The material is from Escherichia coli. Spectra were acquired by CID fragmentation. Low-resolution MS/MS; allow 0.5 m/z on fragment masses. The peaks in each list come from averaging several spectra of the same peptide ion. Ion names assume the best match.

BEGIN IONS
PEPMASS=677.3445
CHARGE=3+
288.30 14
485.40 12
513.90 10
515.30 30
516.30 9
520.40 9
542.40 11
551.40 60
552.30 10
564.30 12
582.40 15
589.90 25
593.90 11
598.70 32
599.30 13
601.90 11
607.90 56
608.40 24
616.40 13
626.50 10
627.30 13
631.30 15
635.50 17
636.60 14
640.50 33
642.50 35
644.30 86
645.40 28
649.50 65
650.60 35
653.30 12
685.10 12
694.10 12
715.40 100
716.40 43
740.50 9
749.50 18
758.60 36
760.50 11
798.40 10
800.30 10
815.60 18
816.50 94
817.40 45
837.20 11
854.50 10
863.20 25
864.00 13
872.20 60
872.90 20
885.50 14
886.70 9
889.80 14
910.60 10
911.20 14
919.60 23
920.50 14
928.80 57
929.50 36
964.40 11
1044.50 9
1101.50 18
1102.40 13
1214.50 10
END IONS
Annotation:
288.30: y2
515.30: y4
644.30: y5
715.40: y6
816.50: y7
929.50: y8
1044.50: y9
631.30: y11 2+
582.40: b5
885.50: b8
1101.50: b10
551.40: b10 2+
1214.50: b11
607.90: b11 2+
694.10: b13 2+
758.60: b14 2+
815.60: b15 2+
872.20: b16 2+
928.80: b17 2+
627.30: y5-NH3
513.90: y9-H2O 2+
542.40: b10-H2O 2+
649.50: b12-H2O 2+
749.50: b14-H2O 2+
919.60: b17-H2O 2+
564.30: b5-H2O or y10-H2O 2+
798.40: y14 2+ or y7-H2O
516.30: y4 iso1
645.40: y5 iso1
716.40: y6 iso1
817.40: y7 iso1
1102.40: b10 iso1
Best candidate: PHSLFSTDTDLTAENLLR (0.99)
PTMs: none
Elemental formula: C88H140N24O31
Calculated monoisotopic mass: 2029.0116 Da
Intensity explained: 67%
Bonds covered: 12 of 17
Taxon: Escherichia coli